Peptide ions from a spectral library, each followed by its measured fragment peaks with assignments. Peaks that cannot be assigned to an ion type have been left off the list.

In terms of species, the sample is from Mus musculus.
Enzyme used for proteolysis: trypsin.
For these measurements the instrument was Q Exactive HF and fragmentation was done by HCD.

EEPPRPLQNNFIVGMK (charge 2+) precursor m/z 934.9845
120.08=32.7 immonium F,129.10=63.5 y1-H2O,130.09=44.1 y1-NH3,147.11=75.2 y1,231.10=17.0 a2,
278.15=30.4 y2,335.17=100.0 y3,434.24=67.0 y4,588.30=19.6 b10²⁺,609.30=10.5 b5,
661.83=14.0 b11²⁺,805.95=50.3 y14²⁺,806.45=96.3 y14²⁺+i,1322.67=16.7 b11,1407.74=13.3 a12,
1435.74=41.5 b12,1534.79=17.7 b13
Match confidence: secure, 99%

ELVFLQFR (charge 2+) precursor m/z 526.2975
120.08=79.6 immonium F,158.09=10.9 y1-NH3,175.12=37.1 y1,215.14=100.0 a2,219.15=9.7 internal VF-CO,
225.12=14.7 b2-H2O,233.16=12.1 internal FL-CO,243.13=38.3 b2,247.14=7.9 internal VF,261.16=7.9 internal FL,
305.16=8.3 y2-NH3,322.19=16.7 y2,324.19=11.6 b3-H2O,389.22=3.9 internal FLQ,433.22=3.8 y3-NH3,
450.24=30.0 y3,563.33=48.7 y4,710.40=93.3 y5,809.46=45.3 y6
Match confidence: secure, 99%

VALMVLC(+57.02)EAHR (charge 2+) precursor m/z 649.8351
143.12=32.5 a2,171.11=88.9 b2,175.12=62.0 y1,203.12=35.1 internal MV-CO,217.14=26.4 internal LM-CO,
231.11=22.7 internal MV,245.13=30.6 internal LM,284.20=79.3 b3,316.17=9.5 internal ALM,383.21=10.2 y3,
415.23=26.2 b4,512.25=9.6 y4,672.28=57.5 y5,785.37=96.5 y6,884.44=100.0 y7,
1015.48=77.0 y8,1128.55=9.7 y9
Match confidence: secure, 99%

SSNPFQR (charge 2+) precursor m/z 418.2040
120.08=22.1 immonium F,147.08=21.4 a2,157.06=6.8 b2-H2O,158.09=8.6 y1-NH3,175.07=10.7 b2,
175.12=43.5 y1,245.13=6.6 internal PF,274.15=21.1 y4²⁺,286.15=8.5 y2-NH3,303.18=19.2 y2,
450.24=20.1 y3,530.27=9.5 y4-NH3,547.30=100.0 y4,661.34=23.9 y5
Match confidence: secure, 99%